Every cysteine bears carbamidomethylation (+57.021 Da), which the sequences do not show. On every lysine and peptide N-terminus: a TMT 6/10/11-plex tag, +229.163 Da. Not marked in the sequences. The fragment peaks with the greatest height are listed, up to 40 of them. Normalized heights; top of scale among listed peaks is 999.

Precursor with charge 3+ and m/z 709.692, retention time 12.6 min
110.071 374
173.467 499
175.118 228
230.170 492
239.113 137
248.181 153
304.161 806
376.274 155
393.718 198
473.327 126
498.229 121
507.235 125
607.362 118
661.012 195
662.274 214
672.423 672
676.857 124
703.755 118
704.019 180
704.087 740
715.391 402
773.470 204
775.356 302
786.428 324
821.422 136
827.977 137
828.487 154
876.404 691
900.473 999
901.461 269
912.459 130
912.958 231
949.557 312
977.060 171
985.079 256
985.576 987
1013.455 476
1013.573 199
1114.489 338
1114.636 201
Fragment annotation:
175.118: y1 +R
304.161: y2 +E
662.274: y5 +NED
775.356: y6 +I
876.404: y7 +T
1013.455: y8 +H
507.235: y8 2+
715.391: b5
786.428: b6 +A
900.473: b7 +N
676.857: b11 2+
912.459: b15 2+
498.229: y8-H2O 2+
704.019: precursor-NH3 3+
239.113: int. TH
110.071: Imm-H
230.170: tag ion
912.958: b15 2+ isotope
Peptide candidates:
#1 VQGSNANITHTINEDER (0.99)
Elemental formula: C84[13C]4H144N27[15N]O33
Calculated mass: 2126.0555 Da
Matched intensity: 50%
Backbone bonds with an ion: 9 of 16
Residues the ladder does not order: V1-N5, I8-T9, N13-D15

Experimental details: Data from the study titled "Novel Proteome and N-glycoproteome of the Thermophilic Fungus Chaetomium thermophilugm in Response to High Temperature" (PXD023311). Sampled organism(s): Thermochaetoides thermophila. Sample conditions: strain: CGMCC 3.17990; material: mycelium; medium: CCM medium; time: 3 days growth; temperature: 30, 50 and 55 °C mixed in one TMT set; fraction: 4. Enzymatic digestion was performed using trypsin. Measured on Q Exactive Plus (HCD).